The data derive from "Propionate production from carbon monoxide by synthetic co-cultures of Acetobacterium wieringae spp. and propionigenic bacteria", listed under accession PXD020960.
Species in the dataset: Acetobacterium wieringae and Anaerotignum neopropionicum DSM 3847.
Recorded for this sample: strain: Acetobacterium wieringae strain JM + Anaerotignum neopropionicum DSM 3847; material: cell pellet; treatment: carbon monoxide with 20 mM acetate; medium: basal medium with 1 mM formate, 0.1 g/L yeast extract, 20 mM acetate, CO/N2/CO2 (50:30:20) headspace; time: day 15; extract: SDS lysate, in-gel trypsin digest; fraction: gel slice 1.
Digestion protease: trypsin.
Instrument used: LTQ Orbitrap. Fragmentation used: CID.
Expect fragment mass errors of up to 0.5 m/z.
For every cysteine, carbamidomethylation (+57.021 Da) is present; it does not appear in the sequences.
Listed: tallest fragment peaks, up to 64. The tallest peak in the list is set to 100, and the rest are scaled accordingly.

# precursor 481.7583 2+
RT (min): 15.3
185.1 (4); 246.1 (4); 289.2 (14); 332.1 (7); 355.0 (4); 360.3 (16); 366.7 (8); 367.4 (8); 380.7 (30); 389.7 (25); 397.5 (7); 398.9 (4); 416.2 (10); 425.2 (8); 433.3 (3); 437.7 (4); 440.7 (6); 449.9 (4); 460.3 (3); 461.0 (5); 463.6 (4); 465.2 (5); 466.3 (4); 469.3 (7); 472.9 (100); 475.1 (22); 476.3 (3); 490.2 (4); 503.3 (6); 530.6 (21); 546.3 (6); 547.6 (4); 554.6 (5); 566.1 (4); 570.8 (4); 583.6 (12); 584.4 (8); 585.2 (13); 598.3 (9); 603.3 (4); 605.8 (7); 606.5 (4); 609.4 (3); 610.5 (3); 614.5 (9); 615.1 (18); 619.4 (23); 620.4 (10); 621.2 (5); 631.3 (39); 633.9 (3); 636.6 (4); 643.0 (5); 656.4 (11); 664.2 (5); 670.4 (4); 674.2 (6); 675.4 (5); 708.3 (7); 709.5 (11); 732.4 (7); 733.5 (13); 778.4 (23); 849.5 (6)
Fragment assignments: y3 +GGR (289.2), y4 +A (360.3), y7 +TGL (631.3), y8 +M(ox) (778.4), y8 2+ (389.7), y9 +A (849.5), y9 2+ (425.2), b2 +IA (185.1), b3 +M(ox) (332.1), b4 +T (433.3), b5 +G (490.2), b6 +L (603.3), y7-NH3 (614.5), y8-H2O 2+ (380.7), b6-H2O (585.2), b7-H2O (656.4), y9-H2O 2+ or b4-NH3 (416.2), parent-H2O 2+ (472.9)
Candidate: IAM(ox)TGLAGGR 0.99
Modified residues: oxidation on M3; Elemental formula: C39H71N13O13S; Mass error: +0.6 ppm; Cleavages seen: 7 of 9; Source protein: Acyl-CoA dehydrogenase (acdA_1, A0A136WBL6); Location: 234-243; Species: Anaerotignum neopropionicum; Order not shown by the fragments: G8-R10